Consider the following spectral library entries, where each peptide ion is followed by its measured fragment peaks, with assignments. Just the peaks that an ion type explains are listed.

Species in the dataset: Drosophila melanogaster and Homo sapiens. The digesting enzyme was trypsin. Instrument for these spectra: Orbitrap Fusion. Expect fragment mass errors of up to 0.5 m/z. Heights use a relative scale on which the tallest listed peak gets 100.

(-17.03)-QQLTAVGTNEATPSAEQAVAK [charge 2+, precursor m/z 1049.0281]
129.09 9 y1-H2O
147.09 10 y1
201.14 7 y2-NH3
218.10 14 y2
240.07 10 b2
317.10 6 y3
325.11 5 a3
353.09 11 b3
388.10 7 y4
436.15 70 b4-H2O
454.18 18 b4
455.12 6 b4 M+1
507.11 100 b5-H2O
508.16 33 b5-H2O M+1
516.14 9 y5
525.07 42 b5
526.17 12 b5 M+1
624.21 22 b6
625.24 9 b6 M+1
645.23 7 y6
716.44 6 y7
803.39 5 y8
900.33 65 y9
901.35 41 y9 M+1
1001.40 26 y10
1002.42 12 y10 M+1
1025.39 8 b10
1072.46 16 y11
1073.42 11 y11 M+1
1201.60 5 y12
How sure: 99%